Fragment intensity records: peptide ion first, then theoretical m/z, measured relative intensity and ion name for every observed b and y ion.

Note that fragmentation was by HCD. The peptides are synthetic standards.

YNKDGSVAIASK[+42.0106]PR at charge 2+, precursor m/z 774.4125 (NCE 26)
> 272.172 17 <y2>
> 278.114 17 <b2>
> 406.208 5 <b3>
> 442.277 6 <y3>
> 521.235 25 <b4>
> 529.309 21 <y4>
> 578.257 6 <b5>
> 600.346 66 <y5>
> 635.859 100 <y12^2+>
> 665.289 6 <b6>
> 692.881 29 <y13^2+>
> 713.430 40 <y6>
> 764.357 25 <b7>
> 784.468 77 <y7>
> 835.394 14 <b8>
> 883.536 31 <y8>
> 948.479 19 <b9>
> 970.568 18 <y9>
> 1019.516 5 <b10>
> 1027.589 58 <y10>
> 1142.616 78 <y11>
> 1270.711 16 <y12>
> 1276.653 11 <b12>

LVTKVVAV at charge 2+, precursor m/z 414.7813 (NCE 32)
> 118.086 96 <y1>
> 189.123 70 <y2>
> 213.160 78 <b2>
> 271.189 3 <b5^2+>
> 288.192 7 <y3>
> 314.207 9 <b3>
> 320.723 2 <b6^2+>
> 356.242 8 <b7^2+>
> 387.260 9 <y4>
> 442.302 13 <b4>
> 515.355 14 <y5>
> 541.371 41 <b5>
> 616.403 100 <y6>
> 640.439 22 <b6>
> 711.476 13 <b7>
> 715.471 15 <y7>

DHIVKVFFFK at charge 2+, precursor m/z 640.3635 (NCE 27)
> 147.113 15 <y1>
> 253.093 100 <b2>
> 294.181 18 <y2>
> 366.177 56 <b3>
> 441.250 9 <y3>
> 465.246 17 <b4>
> 493.777 3 <b8^2+>
> 514.321 3 <y8^2+>
> 567.311 6 <b9^2+>
> 582.850 58 <y9^2+>
> 588.318 12 <y4>
> 593.341 4 <b5>
> 687.386 12 <y5>
> 692.409 7 <b6>
> 815.481 23 <y6>
> 839.477 6 <b7>
> 914.550 59 <y7>
> 986.546 10 <b8>
> 1027.634 42 <y8>
> 1133.614 9 <b9>

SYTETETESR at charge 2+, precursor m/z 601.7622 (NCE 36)
> 175.119 12 <y1>
> 251.103 41 <b2>
> 262.151 44 <y2>
> 352.150 11 <b3>
> 391.194 10 <y3>
> 492.241 44 <y4>
> 621.284 34 <y5>
> 722.332 100 <y6>
> 851.374 50 <y7>
> 952.422 99 <y8>

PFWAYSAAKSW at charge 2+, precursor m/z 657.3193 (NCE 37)
> 205.097 29 <y1>
> 245.128 100 <b2>
> 292.129 28 <y2>
> 420.224 37 <y3>
> 431.208 42 <b3>
> 491.261 17 <y4>
> 502.245 39 <b4>
> 562.298 9 <y5>
> 649.330 15 <y6>
> 665.308 6 <b5>
> 752.340 4 <b6>
> 812.394 13 <y7>
> 883.431 14 <y8>
> 894.414 2 <b8>
> 1069.510 6 <y9>
> 1216.579 2 <y10>

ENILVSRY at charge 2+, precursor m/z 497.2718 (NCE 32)
> 182.081 17 <y1>
> 244.093 50 <b2>
> 338.182 4 <y2>
> 357.177 11 <b3>
> 425.214 50 <y3>
> 470.261 2 <b4>
> 524.283 100 <y4>
> 637.367 99 <y5>
> 750.451 29 <y6>
> 812.462 5 <b7>
> 864.494 2 <y7>

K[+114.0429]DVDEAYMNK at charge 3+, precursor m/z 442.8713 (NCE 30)
> 147.113 47 <y1>
> 261.156 74 <y2>
> 278.133 14 <y4^2+>
> 313.652 4 <y5^2+>
> 358.172 58 <b2>
> 392.196 85 <y3>
> 457.241 39 <b3>
> 555.260 100 <y4>
> 572.267 47 <b4>
> 626.297 49 <y5>
> 701.310 59 <b5>
> 755.339 20 <y6>
> 772.347 22 <b6>
> 870.366 15 <y7>